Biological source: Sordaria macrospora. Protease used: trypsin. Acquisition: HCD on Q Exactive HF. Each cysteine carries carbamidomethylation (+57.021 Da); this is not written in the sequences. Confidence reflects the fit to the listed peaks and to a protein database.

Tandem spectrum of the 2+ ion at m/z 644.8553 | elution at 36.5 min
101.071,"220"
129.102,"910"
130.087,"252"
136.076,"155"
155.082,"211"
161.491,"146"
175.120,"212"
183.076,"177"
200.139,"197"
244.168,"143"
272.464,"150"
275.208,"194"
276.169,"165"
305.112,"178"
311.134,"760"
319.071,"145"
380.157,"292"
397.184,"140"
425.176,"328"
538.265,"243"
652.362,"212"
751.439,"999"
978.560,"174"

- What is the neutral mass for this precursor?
  1287.696 Da; that is (m/z − 1.00728) times 2.

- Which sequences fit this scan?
    [Gln->pyro-Glu]-QAQNIVETFKK (confidence 0.90)

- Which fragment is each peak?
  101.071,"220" [imm(Q)]
129.102,"910" [y(1)-H2O]
130.087,"252" [y(1)-NH3]
136.076,"155" [unassigned]
155.082,"211" [a(2)]
161.491,"146" [unassigned]
175.120,"212" [unassigned]
183.076,"177" [b(2)]
200.139,"197" [unassigned]
244.168,"143" [unassigned]
272.464,"150" [unassigned]
275.208,"194" [y(2)]
276.169,"165" [FK internal]
305.112,"178" [unassigned]
311.134,"760" [b(3)]
319.071,"145" [unassigned]
380.157,"292" [unassigned]
397.184,"140" [a(4)]
425.176,"328" [b(4)]
538.265,"243" [b(5)]
652.362,"212" [y(5)]
751.439,"999" [y(6)]
978.560,"174" [y(8)]

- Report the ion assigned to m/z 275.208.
  That's y(2) at m/z 275.208, in other words the last 2 residues (KK), charge 1+.

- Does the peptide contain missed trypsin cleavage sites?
  No cut occurred after K10, so the count is 1.

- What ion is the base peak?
  The ion observed at m/z 751.439 is y(6). It represents the last 6 residues (VETFKK), charge 1+.